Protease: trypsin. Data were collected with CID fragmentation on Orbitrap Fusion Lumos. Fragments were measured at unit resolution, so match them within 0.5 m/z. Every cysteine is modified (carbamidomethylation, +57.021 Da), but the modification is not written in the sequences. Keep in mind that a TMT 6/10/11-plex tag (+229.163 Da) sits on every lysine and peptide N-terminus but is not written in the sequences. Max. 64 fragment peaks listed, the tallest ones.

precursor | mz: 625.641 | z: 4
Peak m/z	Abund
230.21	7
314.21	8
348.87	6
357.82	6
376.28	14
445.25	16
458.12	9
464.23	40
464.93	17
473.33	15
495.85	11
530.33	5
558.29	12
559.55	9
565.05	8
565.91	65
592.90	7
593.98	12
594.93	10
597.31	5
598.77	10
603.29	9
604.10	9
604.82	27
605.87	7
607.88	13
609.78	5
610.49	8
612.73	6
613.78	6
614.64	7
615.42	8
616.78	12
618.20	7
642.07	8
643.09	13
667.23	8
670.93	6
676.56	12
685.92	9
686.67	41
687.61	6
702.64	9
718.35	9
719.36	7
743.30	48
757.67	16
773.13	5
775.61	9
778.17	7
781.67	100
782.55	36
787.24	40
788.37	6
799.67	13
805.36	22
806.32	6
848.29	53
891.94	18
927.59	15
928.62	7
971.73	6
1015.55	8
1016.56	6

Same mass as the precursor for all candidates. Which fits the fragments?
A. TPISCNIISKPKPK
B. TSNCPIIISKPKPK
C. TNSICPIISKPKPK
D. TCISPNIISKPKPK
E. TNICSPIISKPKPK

Option E.

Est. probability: 0.99
Assignments: 376.28 = y1 | 473.33 = y2 | 927.59 = y4 | 464.23 = y4 2+ | 643.09 = y5 2+ | 686.67 = y6 2+ | 743.30 = y7 2+ | 495.85 = y7 3+ | 799.67 = y8 2+ | 848.29 = y9 2+ | 565.91 = y9 3+ | 891.94 = y10 2+ | 971.73 = y11 2+ | 445.25 = b2 | 558.29 = b3 | 718.35 = b4 | 805.36 = b5 | 1015.55 = b7 | 565.05 = b8 2+ | 787.24 = b10 2+ | 676.56 = b12 3+ | 530.33 = a3 | 806.32 = b5 isotope | 928.62 = y4 isotope | 1016.56 = b7 isotope